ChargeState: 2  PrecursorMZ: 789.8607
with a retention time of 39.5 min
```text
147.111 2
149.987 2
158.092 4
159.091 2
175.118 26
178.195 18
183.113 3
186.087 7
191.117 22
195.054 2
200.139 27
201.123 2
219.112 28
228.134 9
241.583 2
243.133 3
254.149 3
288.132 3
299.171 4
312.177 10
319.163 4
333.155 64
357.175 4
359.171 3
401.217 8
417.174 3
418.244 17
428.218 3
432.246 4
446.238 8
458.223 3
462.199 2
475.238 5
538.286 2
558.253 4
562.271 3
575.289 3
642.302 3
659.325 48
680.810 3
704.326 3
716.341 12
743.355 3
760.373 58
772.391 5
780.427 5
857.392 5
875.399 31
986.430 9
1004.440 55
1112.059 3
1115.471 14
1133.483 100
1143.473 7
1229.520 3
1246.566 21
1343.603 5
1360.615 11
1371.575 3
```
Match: FANIEEDTPSYHR, almost certain
Monoisotopic mass: 1577.7110 Da
Share of listed intensity explained: 83%
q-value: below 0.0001
Order not fixed by the main ion series: F1-A2
Peak labels: {"158.092": "y1-NH3", "175.118": "y1", "186.087": "internal-AN", "191.117": "a2", "200.139": "internal-NI-CO", "219.112": "b2", "228.134": "internal-NI", "243.133": "internal-IE", "299.171": "internal-ANI", "312.177": "y2", "333.155": "b3", "357.175": "internal-NIE", "418.244": "a4", "446.238": "b4", "475.238": "y3", "558.253": "b5-NH3", "562.271": "y4", "642.302": "y5-NH3", "659.325": "y5", "680.810": "y11^2", "704.326": "b6", "760.373": "y6", "857.392": "y7-H2O", "875.399": "y7", "986.430": "y8-H2O", "1004.440": "y8", "1115.471": "y9-H2O", "1133.483": "y9", "1246.566": "y10", "1360.615": "y11"}

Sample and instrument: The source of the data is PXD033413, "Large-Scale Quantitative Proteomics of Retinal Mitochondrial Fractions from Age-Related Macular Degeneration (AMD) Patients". The sample was prepared from Homo sapiens. The peptides come from proteins digested with trypsin. Instrument = Orbitrap Fusion Lumos.